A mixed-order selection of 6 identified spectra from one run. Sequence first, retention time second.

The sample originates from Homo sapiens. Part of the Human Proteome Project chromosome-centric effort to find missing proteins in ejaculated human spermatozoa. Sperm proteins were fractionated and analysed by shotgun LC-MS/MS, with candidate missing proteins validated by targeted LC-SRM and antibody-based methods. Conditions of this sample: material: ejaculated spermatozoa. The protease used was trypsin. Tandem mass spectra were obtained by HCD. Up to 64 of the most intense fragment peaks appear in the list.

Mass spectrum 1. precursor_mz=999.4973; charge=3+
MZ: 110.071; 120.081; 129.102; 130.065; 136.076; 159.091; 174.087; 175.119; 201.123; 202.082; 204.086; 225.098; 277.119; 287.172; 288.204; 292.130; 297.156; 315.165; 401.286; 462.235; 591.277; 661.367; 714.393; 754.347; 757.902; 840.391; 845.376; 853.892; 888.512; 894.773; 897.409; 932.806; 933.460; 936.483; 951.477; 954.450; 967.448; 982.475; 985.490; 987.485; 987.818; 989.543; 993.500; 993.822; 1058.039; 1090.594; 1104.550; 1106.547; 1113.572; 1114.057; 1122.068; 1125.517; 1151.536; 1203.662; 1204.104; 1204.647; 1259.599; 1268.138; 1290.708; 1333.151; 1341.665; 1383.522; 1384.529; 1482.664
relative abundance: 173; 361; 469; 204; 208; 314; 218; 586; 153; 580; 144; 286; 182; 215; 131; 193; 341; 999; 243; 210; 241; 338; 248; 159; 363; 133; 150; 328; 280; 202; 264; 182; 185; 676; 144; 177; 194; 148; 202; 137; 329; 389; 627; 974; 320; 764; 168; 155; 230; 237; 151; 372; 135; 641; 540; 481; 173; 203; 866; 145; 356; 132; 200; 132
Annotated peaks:
imm H: 110.071
imm F: 120.081
imm Y: 136.076
a2+: 174.087
y1+: 175.119
int SL: 201.123
b2+: 202.082
int SH: 225.098
int FE: 277.119
a3+: 287.172
y2+: 288.204
int YQ: 292.130
b3-H2O+: 297.156
b3+: 315.165
y3+: 401.286
b4+: 462.235
b5+: 591.277
y5+: 661.367
y12++: 714.393
b6+: 754.347
y13++: 757.902
b14-NH3++: 845.376
b14++: 853.892
y22+++: 894.773
b15++: 897.409
y16++: 936.483
y17-NH3++: 985.490
y8+: 989.543
parent-H2O+++: 993.500
parent-NH3+++: 993.822
y18++: 1058.039
y9+: 1090.594
y19-NH3++: 1113.572
y19++: 1122.068
b9+: 1125.517
y10+: 1203.662
y21-NH3++: 1259.599
y21++: 1268.138
y11+: 1290.708
y22-NH3++: 1333.151
y22++: 1341.665
b12+: 1482.664
Plausible peptides:
1) NSLFEYQKN(deam)NKDSHSLTTNIMEILR 85%
2) NSLFEYQ(deam)KNNKDSHSLTTNIMEILR 10%
Same sequence; the site is what is uncertain.
Eluted at 67.1 min

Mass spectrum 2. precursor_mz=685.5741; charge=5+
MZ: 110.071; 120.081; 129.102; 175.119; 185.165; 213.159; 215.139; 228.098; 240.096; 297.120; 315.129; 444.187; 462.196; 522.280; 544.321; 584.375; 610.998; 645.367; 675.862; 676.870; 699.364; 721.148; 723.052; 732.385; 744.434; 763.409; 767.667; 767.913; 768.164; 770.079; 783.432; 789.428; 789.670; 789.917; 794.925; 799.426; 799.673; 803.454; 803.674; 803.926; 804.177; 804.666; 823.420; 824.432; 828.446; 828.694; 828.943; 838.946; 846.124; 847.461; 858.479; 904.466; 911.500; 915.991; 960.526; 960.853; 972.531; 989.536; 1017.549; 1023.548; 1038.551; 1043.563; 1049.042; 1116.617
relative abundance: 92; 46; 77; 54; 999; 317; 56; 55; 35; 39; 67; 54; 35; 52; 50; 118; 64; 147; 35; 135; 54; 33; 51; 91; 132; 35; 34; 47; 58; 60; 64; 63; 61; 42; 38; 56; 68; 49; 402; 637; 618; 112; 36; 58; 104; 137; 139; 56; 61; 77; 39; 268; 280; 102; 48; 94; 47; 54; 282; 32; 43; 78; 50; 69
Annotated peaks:
imm H: 110.071
imm F: 120.081
y1+: 175.119
a2+: 185.165
b2+: 213.159
y4+: 544.321
y15+++: 610.998
y5+: 645.367
y11++: 675.862
b14-NH3++: 732.385
y6+: 744.434
b21+++: 770.079
y13++: 783.432
y14-NH3++: 838.946
y21+++: 846.124
y14++: 847.461
y7+: 904.466
y23+++: 911.500
y15++: 915.991
y24+++: 960.526
b26+++: 960.853
y16++: 972.531
y25+++: 989.536
y8+: 1017.549
y9+: 1116.617
Plausible peptides:
1) IVGSTSFPVKAYVMLHQKSPHVLC(cam)VTQQLR 99%
Eluted at 61.3 min

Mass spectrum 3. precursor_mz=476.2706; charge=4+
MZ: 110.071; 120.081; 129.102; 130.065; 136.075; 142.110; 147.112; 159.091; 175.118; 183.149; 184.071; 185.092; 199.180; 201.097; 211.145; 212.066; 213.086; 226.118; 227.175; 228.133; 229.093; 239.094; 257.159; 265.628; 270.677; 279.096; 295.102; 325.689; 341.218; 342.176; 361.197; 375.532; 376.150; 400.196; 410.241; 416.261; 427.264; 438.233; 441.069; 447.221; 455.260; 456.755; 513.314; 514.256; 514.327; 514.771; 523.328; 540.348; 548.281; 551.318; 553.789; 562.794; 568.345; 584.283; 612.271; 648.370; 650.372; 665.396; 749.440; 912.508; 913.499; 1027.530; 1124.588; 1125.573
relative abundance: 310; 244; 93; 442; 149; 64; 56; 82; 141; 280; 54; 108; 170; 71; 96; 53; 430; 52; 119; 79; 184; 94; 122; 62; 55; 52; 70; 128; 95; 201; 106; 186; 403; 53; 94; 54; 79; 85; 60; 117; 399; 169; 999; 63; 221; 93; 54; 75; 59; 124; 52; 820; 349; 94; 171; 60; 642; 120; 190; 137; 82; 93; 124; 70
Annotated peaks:
imm H: 110.071
imm Y: 136.075
y1+: 175.118
int LP-CO: 183.149
int PD-CO: 185.092
a2+: 199.180
int NN-CO: 201.097
int LP: 211.145
int PD: 213.086
int PQ: 226.118
b2+: 227.175
int LN: 228.133
int NN: 229.093
y4++: 257.159
int DY: 279.096
y5++: 325.689
b3+: 341.218
int LNN: 342.176
y9+++: 375.532
int PDY: 376.150
int YVH: 400.196
y3+: 416.261
a4+: 427.264
b4-NH3+: 438.233
b4+: 455.260
y7++: 456.755
y4+: 513.314
a5+: 540.348
b5-NH3+: 551.318
y9-H2O++: 553.789
y9++: 562.794
b5+: 568.345
b6-NH3+: 648.370
y5+: 650.372
b6+: 665.396
y6+: 749.440
y7+: 912.508
y8+: 1027.530
y9+: 1124.588
Plausible peptides:
1) LLNNLPLPDYVHPQLR 99%
Eluted at 65.3 min

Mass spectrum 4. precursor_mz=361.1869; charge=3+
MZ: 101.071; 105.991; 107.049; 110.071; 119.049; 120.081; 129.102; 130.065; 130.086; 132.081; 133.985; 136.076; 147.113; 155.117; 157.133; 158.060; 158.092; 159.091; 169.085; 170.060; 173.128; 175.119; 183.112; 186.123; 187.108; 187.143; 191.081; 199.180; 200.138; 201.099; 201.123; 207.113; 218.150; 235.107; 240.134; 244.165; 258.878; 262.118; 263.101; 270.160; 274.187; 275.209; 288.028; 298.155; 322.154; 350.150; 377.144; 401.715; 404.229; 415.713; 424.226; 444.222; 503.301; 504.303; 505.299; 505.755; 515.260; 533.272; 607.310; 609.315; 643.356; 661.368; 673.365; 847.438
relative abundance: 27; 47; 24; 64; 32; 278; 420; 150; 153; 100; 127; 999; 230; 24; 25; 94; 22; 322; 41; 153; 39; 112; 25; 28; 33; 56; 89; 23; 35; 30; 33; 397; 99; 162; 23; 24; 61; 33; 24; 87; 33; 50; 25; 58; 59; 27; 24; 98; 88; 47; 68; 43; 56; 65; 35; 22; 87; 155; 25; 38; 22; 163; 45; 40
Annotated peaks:
y1-H2O+: 129.102
y1-NH3+: 130.086
imm Y: 136.076
y1+: 147.113
imm W: 159.091
y2-H2O+: 200.138
y2-NH3+: 201.123
a2+: 207.113
y2+: 218.150
b2+: 235.107
int YW-CO: 322.154
int YW: 350.150
y3+: 404.229
y6-NH3++: 415.713
y6++: 424.226
int WKE: 444.222
y7++: 505.755
y4-H2O+: 515.260
y4+: 533.272
y5-H2O+: 643.356
y5+: 661.368
y6+: 847.438
Plausible peptides:
1) AYWKEWAK 99%
Eluted at 36.9 min

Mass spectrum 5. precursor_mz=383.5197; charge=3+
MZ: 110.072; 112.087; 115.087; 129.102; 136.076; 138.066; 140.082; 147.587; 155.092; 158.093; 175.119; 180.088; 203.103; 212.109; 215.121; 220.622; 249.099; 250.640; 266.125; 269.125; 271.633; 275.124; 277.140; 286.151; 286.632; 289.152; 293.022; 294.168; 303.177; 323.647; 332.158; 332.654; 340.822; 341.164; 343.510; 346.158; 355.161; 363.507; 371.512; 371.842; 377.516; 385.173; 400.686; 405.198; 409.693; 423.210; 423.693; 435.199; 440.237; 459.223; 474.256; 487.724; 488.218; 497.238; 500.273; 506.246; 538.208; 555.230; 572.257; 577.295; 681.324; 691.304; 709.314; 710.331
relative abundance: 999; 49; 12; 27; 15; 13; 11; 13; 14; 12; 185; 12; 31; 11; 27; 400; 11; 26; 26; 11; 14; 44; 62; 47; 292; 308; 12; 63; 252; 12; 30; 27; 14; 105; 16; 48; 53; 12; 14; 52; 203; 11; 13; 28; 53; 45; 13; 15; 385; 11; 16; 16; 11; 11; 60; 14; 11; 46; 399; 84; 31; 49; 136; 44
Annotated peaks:
imm H: 110.072
imm R-NH3: 112.087
imm Y: 136.076
b2++: 147.587
y1-NH3+: 158.093
y1+: 175.119
y3-NH3++: 212.109
y3++: 220.622
int HQ: 266.125
int HH: 275.124
b2-NH3+: 277.140
y2-NH3+: 286.151
b4++: 286.632
y4++: 289.152
b2+: 294.168
y2+: 303.177
b5-H2O++: 346.158
b5++: 355.161
parent-H2O+++: 377.516
y3-NH3+: 423.210
b6++: 423.693
int RYD: 435.199
y3+: 440.237
b7++: 487.724
y7-H2O++: 497.238
y7++: 506.246
b4-NH3+: 555.230
b4+: 572.257
y4+: 577.295
a5+: 681.324
b5-H2O+: 691.304
b5+: 709.314
Plausible peptides:
1) HRYDHHQR 99%
Eluted at 6.0 min

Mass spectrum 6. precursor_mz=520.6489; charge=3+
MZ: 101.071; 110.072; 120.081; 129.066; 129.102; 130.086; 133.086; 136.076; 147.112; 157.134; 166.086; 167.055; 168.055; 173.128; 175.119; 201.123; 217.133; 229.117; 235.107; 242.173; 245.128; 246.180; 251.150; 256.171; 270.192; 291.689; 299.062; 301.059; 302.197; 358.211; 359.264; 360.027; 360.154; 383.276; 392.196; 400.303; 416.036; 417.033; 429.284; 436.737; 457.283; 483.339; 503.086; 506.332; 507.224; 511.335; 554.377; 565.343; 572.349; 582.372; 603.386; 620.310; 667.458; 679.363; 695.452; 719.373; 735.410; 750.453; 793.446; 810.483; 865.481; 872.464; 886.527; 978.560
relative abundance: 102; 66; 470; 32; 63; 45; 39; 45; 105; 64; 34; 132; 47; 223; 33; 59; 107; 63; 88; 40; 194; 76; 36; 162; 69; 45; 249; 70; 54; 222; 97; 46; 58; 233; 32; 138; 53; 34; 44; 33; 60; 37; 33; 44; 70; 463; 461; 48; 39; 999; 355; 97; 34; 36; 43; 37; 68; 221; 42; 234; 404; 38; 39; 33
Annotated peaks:
imm Q: 101.071
imm F: 120.081
y1-H2O+: 129.102
y1-NH3+: 130.086
y1+: 147.112
int ID-CO: 201.123
int FP-CO: 217.133
int ID: 229.117
int FP: 245.128
y2+: 246.180
b4++: 256.171
b2+: 270.192
b5++: 291.689
y5++: 302.197
int PFL: 358.211
y3+: 359.264
int DFP: 360.154
b3+: 383.276
int FPF: 392.196
int PFLV: 457.283
a4+: 483.339
y4+: 506.332
int DFPF: 507.224
b4+: 511.335
a5+: 554.377
b5-NH3+: 565.343
b5+: 582.372
y5+: 603.386
a6+: 667.458
b6+: 695.452
y6+: 750.453
b7+: 810.483
y7+: 865.481
y8+: 978.560
Plausible peptides:
1) RILQAIDFPFLVK 99%
Eluted at 71.3 min